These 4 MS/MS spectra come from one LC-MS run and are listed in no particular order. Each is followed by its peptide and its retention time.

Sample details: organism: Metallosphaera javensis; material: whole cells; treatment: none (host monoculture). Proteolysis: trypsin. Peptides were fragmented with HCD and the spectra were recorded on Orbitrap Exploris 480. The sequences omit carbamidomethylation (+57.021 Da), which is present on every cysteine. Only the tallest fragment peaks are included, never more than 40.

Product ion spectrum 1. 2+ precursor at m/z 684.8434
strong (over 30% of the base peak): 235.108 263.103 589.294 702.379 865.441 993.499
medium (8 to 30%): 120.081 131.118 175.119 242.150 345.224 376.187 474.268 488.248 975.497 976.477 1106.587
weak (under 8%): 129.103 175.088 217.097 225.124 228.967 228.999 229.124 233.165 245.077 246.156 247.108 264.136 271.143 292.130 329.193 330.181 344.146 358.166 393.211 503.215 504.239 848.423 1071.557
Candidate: DFLQYLDEVAR
Posterior probability: 0.99
Assignments: {"120.081": "Imm-F", "175.119": "y1+", "235.108": "a2+", "242.150": "int. LQ", "245.077": "int. DE", "246.156": "y2+", "263.103": "b2+", "264.136": "int. QY-CO", "292.130": "int. QY", "344.146": "int. DEV", "345.224": "y3+", "376.187": "b3+", "474.268": "y4+", "488.248": "y8-H2O++", "589.294": "y5+", "702.379": "y6+", "865.441": "y7+", "975.497": "y8-H2O+", "976.477": "y8-NH3+", "993.499": "y8+", "1106.587": "y9+"}
RT: 76.0 min

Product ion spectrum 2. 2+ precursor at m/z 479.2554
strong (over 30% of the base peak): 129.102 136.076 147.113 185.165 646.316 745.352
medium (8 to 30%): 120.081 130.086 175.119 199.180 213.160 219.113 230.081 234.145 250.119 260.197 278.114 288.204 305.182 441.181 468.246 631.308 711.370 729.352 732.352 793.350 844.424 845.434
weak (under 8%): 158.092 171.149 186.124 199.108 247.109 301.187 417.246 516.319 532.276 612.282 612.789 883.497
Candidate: IVNYYASK
Posterior probability: 0.99
Assignments: {"129.102": "y1-H2O+", "130.086": "y1-NH3+", "136.076": "Imm-Y", "147.113": "y1+", "185.165": "a2+", "213.160": "b2+", "234.145": "y2+", "250.119": "int. NY-CO", "278.114": "int. NY", "305.182": "y3+", "468.246": "y4+", "631.308": "y5+", "745.352": "y6+", "844.424": "y7+"}
RT: 24.7 min

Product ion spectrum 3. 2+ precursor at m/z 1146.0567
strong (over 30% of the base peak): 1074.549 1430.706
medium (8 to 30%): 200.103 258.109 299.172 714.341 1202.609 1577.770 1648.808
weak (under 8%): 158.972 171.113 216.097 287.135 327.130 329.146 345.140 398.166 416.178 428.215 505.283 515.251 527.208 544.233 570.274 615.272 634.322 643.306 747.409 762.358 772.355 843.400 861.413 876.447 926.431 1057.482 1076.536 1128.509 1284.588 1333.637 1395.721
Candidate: VAQESQAFPMGAPTQ(deam)LEMAGVK
Posterior probability: 0.98
Assignments: {"171.113": "b2+", "200.103": "int. AQ", "216.097": "int. SQ", "258.109": "int. QE", "287.135": "int. SQA", "299.172": "b3+", "327.130": "int. QES-H2O", "329.146": "int. AQE", "345.140": "int. QES", "416.178": "int. AQES", "428.215": "b4+", "505.283": "y5+", "515.251": "b5+", "570.274": "int. PTQ(deam)LE", "634.322": "y6+", "643.306": "b6+", "714.341": "b7+", "747.409": "y7+", "843.400": "b8-H2O+", "861.413": "b8+", "876.447": "y8+", "1074.549": "y10+", "1128.509": "b11-H2O+", "1202.609": "y12+", "1333.637": "y13+", "1430.706": "y14+", "1577.770": "y15+", "1648.808": "y16+"}
RT: 63.1 min

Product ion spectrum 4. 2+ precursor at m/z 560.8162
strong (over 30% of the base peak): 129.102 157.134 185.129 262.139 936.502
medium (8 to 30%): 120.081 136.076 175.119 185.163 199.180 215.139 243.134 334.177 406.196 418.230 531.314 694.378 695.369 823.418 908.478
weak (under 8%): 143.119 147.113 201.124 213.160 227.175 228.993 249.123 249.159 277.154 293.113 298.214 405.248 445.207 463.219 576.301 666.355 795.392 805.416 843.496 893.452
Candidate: ALLEYLGVKD
Posterior probability: 0.99
Assignments: {"136.076": "Imm-Y", "157.134": "a2+", "185.129": "b2+", "199.180": "int. LL-CO", "215.139": "int. LE-CO", "227.175": "int. LL", "243.134": "int. LE", "249.159": "int. YL-CO", "262.139": "y2+", "277.154": "int. YL", "293.113": "int. EY", "298.214": "b3+", "334.177": "int. YLG", "406.196": "int. LEY", "418.230": "y4+", "463.219": "int. EYLG", "531.314": "y5+", "694.378": "y6+", "805.416": "y7-H2O+", "823.418": "y7+", "936.502": "y8+"}
RT: 59.5 min